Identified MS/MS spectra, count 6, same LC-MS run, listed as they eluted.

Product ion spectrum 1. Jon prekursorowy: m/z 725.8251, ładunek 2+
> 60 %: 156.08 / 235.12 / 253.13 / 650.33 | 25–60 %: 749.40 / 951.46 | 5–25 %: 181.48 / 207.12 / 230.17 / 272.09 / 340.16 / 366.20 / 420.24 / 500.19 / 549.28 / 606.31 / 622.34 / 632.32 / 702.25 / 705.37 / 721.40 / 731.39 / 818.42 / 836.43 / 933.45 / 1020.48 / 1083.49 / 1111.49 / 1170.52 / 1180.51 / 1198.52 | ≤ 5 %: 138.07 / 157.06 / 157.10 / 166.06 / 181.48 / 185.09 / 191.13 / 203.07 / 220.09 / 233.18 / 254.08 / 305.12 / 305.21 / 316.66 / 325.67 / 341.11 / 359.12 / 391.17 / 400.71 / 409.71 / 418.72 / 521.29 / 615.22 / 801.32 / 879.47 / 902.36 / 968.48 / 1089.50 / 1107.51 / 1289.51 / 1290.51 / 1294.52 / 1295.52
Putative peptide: [+304.2071]-DETVSDC[+57.0215]SPH
ID confidence: 99%
Next best: none close
Ion assignments: 138.07 = y1-H2O+, 156.08 = y1+, 157.10 = int SP-CO, 185.09 = int SP, 203.07 = int SD, 235.12 = y2-H2O+, 253.13 = y2+, 305.21 = tag ion, 340.16 = y3+, 420.24 = b1+, 500.19 = y4+, 521.29 = a2+, 549.28 = b2+, 615.22 = y5+, 622.34 = a3+, 632.32 = b3-H2O+, 650.33 = b3+, 702.25 = y6+, 721.40 = a4+, 731.39 = b4-H2O+, 749.40 = b4+, 801.32 = y7+, 818.42 = b5-H2O+, 836.43 = b5+, 902.36 = y8+, 933.45 = b6-H2O+, 951.46 = b6+, 1083.49 = a7+, 1111.49 = b7+, 1170.52 = a8+, 1180.51 = b8-H2O+, 1198.52 = b8+

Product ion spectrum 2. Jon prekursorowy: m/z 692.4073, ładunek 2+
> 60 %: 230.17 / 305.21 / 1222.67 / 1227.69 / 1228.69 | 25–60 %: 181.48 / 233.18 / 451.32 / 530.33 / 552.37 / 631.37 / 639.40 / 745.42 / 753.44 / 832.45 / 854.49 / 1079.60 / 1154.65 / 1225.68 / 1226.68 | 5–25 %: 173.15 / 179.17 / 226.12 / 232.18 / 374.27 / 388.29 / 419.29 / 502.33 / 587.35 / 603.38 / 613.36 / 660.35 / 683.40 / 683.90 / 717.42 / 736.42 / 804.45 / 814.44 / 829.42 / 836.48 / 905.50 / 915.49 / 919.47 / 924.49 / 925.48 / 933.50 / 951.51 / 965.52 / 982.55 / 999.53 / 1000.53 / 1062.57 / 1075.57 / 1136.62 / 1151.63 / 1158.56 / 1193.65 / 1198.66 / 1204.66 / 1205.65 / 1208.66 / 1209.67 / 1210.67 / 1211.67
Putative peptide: [+304.2071]-PQTNSTK[+304.2071]
ID confidence: 99%
Next best: none close
Ion assignments: 305.21 = tag ion, 374.27 = a1+, 451.32 = y1+, 502.33 = a2+, 530.33 = b2+, 552.37 = y2+, 603.38 = a3+, 613.36 = b3-H2O+, 631.37 = b3+, 639.40 = y3+, 683.40 = precursor-H2O++, 683.90 = precursor-NH3++, 717.42 = a4+, 736.42 = y4-NH3+, 745.42 = b4+, 753.44 = y4+, 804.45 = a5+, 814.44 = b5-H2O+, 832.45 = b5+, 836.48 = y5-H2O+, 854.49 = y5+, 905.50 = a6+, 915.49 = b6-H2O+, 933.50 = b6+, 965.52 = y6-NH3+, 982.55 = y6+

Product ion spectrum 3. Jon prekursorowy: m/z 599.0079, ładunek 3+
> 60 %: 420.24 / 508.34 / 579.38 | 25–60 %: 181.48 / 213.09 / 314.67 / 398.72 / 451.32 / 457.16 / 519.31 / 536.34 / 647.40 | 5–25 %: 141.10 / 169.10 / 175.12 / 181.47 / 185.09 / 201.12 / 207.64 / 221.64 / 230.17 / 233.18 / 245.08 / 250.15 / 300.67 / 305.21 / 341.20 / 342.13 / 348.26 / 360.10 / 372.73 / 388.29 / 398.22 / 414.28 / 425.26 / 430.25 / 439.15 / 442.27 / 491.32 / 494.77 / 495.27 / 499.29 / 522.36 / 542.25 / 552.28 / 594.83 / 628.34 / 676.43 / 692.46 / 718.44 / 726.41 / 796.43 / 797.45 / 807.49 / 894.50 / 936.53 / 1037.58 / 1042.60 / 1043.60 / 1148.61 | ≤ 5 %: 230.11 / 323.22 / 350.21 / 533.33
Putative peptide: DVK[+304.2071]PDEDLAGK[+304.2071]
ID confidence: 99%
Next best: none close
Ion assignments: 305.21 = tag ion, 342.13 = int PDE, 360.10 = int DED, 372.73 = b4++, 430.25 = b5++, 451.32 = y1+, 457.16 = int PDED, 491.32 = y2-NH3+, 494.77 = b6++, 495.27 = b6++ iso1, 508.34 = y2+, 552.28 = b7++, 579.38 = y3+, 647.40 = b3+, 692.46 = y4+, 807.49 = y5+, 936.53 = y6+, 1148.61 = y8+

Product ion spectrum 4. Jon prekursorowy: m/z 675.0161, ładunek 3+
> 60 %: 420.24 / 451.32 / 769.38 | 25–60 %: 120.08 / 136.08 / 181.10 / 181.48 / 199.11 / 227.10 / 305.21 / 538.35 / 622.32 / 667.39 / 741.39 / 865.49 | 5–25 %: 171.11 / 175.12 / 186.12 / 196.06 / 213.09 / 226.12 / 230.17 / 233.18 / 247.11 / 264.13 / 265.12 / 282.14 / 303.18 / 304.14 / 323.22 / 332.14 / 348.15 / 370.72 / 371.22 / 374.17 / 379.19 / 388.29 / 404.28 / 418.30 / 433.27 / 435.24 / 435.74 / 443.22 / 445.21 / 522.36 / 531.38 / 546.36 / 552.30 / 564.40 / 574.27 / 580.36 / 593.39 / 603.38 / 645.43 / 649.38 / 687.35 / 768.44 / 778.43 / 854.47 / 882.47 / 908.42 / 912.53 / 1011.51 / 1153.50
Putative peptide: [+304.2071]-DW[+15.9949]FIEM[+15.9949]PTESK[+304.2071]
ID confidence: 90%
Next best: none close
Ion assignments: 120.08 = imm F, 171.11 = int PT-CO, 181.10 = int PT-H2O, 199.11 = int PT, 305.21 = tag ion, 420.24 = b1+, 451.32 = y1+, 538.35 = y2+, 622.32 = b2+, 649.38 = y3-H2O+, 667.39 = y3+, 741.39 = a3+, 768.44 = y4+, 769.38 = b3+, 854.47 = a4+, 865.49 = y5+, 882.47 = b4+, 1011.51 = b5+

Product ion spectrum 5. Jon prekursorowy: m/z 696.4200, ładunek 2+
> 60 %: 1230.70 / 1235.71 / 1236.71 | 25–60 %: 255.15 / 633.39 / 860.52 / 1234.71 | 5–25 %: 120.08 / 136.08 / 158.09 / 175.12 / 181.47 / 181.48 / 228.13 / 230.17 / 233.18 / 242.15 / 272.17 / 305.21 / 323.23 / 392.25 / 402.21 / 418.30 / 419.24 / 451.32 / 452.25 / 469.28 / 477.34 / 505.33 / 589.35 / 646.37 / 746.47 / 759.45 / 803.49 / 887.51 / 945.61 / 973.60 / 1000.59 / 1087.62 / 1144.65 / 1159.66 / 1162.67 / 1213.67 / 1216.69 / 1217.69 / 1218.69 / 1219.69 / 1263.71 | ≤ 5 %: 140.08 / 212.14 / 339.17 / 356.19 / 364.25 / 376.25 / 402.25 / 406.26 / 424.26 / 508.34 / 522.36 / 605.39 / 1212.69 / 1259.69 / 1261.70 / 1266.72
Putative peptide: [+304.2071]-SIQIGGLFPR
ID confidence: 99%
Next best: none close
Ion assignments: 120.08 = imm F, 158.09 = y1-NH3+, 175.12 = y1+, 228.13 = int IGG, 255.15 = y2-NH3+, 272.17 = y2+, 305.21 = tag ion, 356.19 = int QIGG, 364.25 = a1+, 392.25 = b1+, 402.21 = y3-NH3+, 419.24 = y3+, 477.34 = a2+, 505.33 = b2+, 589.35 = y5+, 605.39 = a3+, 633.39 = b3+, 646.37 = y6+, 746.47 = b4+, 759.45 = y7+, 803.49 = b5+, 860.52 = b6+, 887.51 = y8+, 945.61 = a7+, 973.60 = b7+, 1000.59 = y9+

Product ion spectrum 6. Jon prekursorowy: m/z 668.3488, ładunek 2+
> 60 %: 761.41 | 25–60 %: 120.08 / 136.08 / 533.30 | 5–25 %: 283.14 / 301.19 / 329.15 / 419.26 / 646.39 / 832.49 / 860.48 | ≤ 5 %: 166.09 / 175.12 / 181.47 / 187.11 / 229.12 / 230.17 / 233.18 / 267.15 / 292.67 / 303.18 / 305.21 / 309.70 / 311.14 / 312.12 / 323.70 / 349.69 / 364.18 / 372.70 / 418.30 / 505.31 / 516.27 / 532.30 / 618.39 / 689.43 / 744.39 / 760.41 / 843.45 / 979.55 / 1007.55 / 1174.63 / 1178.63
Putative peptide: [+304.2071]-NNIDVFYF
ID confidence: 99%
Next best: none close
Ion assignments: 120.08 = imm F, 136.08 = imm Y, 166.09 = y1+, 229.12 = int ID, 305.21 = tag ion, 311.14 = y2-H2O+, 329.15 = y2+, 419.26 = b1+, 505.31 = a2+, 516.27 = b2-NH3+, 533.30 = b2+, 618.39 = a3+, 646.39 = b3+, 744.39 = b4-NH3+, 761.41 = b4+, 832.49 = a5+, 843.45 = b5-NH3+, 860.48 = b5+, 979.55 = a6+, 1007.55 = b6+

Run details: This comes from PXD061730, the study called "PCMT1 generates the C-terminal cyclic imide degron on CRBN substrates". The study covers Homo sapiens and Mus musculus. Sample details: run type: fraction series; material: hippocampus; tmt channels: wild type and Crbn knockout mice (4 each); fraction: 10. Protein digestion was performed with trypsin. Data were collected with HCD fragmentation on Orbitrap Eclipse.